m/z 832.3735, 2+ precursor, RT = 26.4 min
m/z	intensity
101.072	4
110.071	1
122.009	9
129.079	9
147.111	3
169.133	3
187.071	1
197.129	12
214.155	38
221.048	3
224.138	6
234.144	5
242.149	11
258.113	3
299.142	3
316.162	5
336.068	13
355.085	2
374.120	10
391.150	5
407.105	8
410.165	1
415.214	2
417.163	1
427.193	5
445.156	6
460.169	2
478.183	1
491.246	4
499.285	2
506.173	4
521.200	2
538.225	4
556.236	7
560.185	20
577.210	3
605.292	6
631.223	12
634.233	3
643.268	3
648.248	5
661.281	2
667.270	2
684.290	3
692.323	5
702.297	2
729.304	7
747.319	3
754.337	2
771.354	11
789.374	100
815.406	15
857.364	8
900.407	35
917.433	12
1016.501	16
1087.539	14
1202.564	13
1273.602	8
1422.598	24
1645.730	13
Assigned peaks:
y(1): 147.111
y(2): 234.144
y(4): 491.246
y(5): 605.292
y(6): 692.323
y(7): 789.374
y(8): 917.433
y(9): 1016.501
y(10): 1087.539
y(11): 1202.564
y(12): 1273.602
y(13): 1422.598
b(2): 242.149
b(3): 391.150
b(5): 577.210
b(6): 648.248
b(7): 747.319
y(8)-NH3: 900.407
b(2)-H2O: 224.138
b(3)-NH3: 374.120
b(4)-NH3: 445.156
b(5)-NH3: 560.185
b(6)-NH3: 631.223
b(7)-H2O: 729.304
b(8)-H2O: 857.364
a(1): 101.072
a(2): 214.155
int(AD): 187.071
int(C[+45.9877]AD): 336.068
int(C[+45.9877]ADA): 407.105
int(QPSN): 427.193
int(PSNQE): 556.236
int(PSNQES): 643.268
Peptide: QIC[+45.9877]ADAVQPSNQESK (prob. 99%)
PTMs: methylthio (MMTS) blocking on C3
Chemical formula: C66H110N20O26S2
Share of listed intensity explained: 78%
Backbone bonds with an ion: 12 of 14
Source protein: Guanylate cyclase (EOD39_8564, A0A662YZ26)
Position in protein: 2391-2405
Measured neutral mass: 1662.732 Da

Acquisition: organism=Acipenser baerii. Enzyme used for proteolysis: trypsin. The instrument used was Orbitrap Exploris 480.